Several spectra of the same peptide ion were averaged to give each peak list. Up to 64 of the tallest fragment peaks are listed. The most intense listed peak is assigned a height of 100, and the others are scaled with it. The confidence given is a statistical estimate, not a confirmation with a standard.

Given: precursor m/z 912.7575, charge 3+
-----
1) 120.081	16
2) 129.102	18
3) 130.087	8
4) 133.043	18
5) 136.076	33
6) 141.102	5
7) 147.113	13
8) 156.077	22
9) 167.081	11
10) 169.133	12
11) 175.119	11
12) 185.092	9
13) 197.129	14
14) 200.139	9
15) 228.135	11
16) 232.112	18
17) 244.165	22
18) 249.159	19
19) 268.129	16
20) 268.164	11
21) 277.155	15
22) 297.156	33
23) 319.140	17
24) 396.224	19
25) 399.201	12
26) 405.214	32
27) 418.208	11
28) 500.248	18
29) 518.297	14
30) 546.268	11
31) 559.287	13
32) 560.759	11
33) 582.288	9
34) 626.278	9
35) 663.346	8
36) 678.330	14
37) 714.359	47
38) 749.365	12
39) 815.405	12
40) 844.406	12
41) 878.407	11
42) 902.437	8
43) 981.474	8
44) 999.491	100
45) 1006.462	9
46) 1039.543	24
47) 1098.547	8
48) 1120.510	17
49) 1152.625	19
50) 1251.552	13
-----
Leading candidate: YLQLC(+57.02)AEQNMQVC(+57.02)VPSTPAQVYH, probability 99%
Modified residues: carbamidomethylation on C5 and carbamidomethylation on C13 | Elemental formula: C118H182N32O37S3 | Backbone bonds with an ion: 17 of 22 | Source protein: 2-oxoglutarate dehydrogenase E1 component (sucA, P0AFG3) | Position in protein: 737-759 | Organism: Escherichia coli | Order taken from the database: Y1-L2, Q11-V14, P18-A19
Explained peaks: {"y9": 999.49, "y6": 714.36, "internal PAQ": 297.16, "imm. Y": 136.08, "b3": 405.21, "y1": 156.08, "a2": 249.16, "internal PAQV": 396.22, "imm. C(cam)": 133.04, "y9++": 500.25, "b9": 1120.51, "y2": 319.14, "b2": 277.16, "internal VP": 197.13, "b4": 518.30, "b5": 678.33, "internal PAQVY": 559.29, "b10": 1251.55, "internal VP-CO": 169.13, "y7-H2O++": 399.20, "y7": 815.41, "b6": 749.37, "internal QV": 228.14, "y4": 546.27, "internal PS-H2O": 167.08, "y3": 418.21, "b7": 878.41, "internal PSTPAQ": 582.29, "internal QV-CO": 200.14, "internal PS": 185.09, "b8": 1006.46, "y8": 902.44, "y9-H2O": 981.47}

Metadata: The origin of the sample is Escherichia coli. Fragmentation mode: HCD.